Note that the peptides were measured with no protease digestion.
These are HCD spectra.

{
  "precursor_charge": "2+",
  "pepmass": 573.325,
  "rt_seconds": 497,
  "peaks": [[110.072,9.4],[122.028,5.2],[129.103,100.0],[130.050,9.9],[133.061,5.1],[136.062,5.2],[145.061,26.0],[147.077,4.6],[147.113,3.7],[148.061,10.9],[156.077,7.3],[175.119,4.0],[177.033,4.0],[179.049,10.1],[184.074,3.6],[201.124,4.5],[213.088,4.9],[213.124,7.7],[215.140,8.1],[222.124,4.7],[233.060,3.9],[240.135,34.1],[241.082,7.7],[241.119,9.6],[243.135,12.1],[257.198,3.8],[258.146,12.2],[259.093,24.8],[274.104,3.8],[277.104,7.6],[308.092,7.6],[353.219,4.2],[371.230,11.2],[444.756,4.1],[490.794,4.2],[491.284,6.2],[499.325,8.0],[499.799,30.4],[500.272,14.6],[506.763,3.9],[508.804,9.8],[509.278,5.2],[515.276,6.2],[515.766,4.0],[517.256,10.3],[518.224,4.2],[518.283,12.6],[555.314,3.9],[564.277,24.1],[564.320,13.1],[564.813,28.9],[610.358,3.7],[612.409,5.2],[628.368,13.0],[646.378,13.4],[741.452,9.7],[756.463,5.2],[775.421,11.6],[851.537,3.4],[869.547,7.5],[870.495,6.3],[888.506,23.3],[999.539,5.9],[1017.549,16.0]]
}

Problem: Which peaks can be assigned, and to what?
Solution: 148.061 [y1], 277.104 [y2], 518.283 [y4], 646.378 [y5], 775.421 [y6], 888.506 [y7], 444.756 [y7++], 1017.549 [y8], 509.278 [y8++], 258.146 [b2], 371.230 [b3], 500.272 [b4], 628.368 [b5], 756.463 [b6], 869.547 [b7], 499.799 [b8++], 130.050 [y1-H2O], 259.093 [y2-H2O], 870.495 [y7-H2O], 999.539 [y8-H2O], 240.135 [b2-H2O], 241.119 [b2-NH3], 353.219 [b3-H2O], 610.358 [b5-H2O], 851.537 [b7-H2O], 490.794 [b8-H2O++], 491.284 [b8-NH3++], 564.320 [precursor-H2O++], 564.813 [precursor-NH3++], 215.140 [internal EI-CO], 243.135 [internal EI], 257.198 [internal KK], 499.325 [internal IEKK]

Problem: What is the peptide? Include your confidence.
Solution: KEIEKKLEE - 99%

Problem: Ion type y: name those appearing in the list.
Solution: y1, y2, y4, y5, y6, y7 and y8.

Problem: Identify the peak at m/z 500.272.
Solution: m/z 500.272 is due to b4, that is, the first 4 residues (KEIE), charge 1+.